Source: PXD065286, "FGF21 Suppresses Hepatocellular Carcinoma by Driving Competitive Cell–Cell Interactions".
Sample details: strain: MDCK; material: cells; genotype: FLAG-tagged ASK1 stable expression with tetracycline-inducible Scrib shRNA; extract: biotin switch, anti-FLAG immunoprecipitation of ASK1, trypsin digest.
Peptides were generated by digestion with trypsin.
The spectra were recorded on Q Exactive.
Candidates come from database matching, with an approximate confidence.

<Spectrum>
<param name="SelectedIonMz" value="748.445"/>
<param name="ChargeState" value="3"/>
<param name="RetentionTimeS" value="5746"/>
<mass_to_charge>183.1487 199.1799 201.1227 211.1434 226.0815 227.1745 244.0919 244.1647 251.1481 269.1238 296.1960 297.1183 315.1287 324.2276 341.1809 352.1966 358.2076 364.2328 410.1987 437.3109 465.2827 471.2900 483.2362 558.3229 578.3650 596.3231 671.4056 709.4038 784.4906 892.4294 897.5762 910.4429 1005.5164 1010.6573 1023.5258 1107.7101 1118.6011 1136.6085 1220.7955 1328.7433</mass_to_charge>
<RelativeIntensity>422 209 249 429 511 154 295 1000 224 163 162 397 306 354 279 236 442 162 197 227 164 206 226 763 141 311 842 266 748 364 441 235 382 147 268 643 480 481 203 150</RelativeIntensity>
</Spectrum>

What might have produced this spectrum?
ENALMTLHLLPLLLLSLNPK [99%]

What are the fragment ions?
int. LP-CO 183.1487, int. LL-CO 199.1799, int. LS 201.1227, int. LP 211.1434, b2-H2O 226.0815, int. LL 227.1745, b2 244.0919, y2 244.1647, int. LH 251.1481, b3-H2O 297.1183, b3 315.1287, int. LLP 324.2276, y3-NH3 341.1809, int. TLH 352.1966, y3 358.2076, int. LHL 364.2328, b4-H2O 410.1987, int. LLPL 437.3109, int. TLHL 465.2827, y4 471.2900, int. MTLH 483.2362, y5 558.3229, y6 671.4056, y7 784.4906, b8-H2O 892.4294, y8 897.5762, b8 910.4429, b9-H2O 1005.5164, y9 1010.6573, b9 1023.5258, y10 1107.7101, b10-H2O 1118.6011, b10 1136.6085, y11 1220.7955, b12-H2O 1328.7433

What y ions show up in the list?
y2, y3, y4, y5, y6, y7, y8, y9, y10 and y11.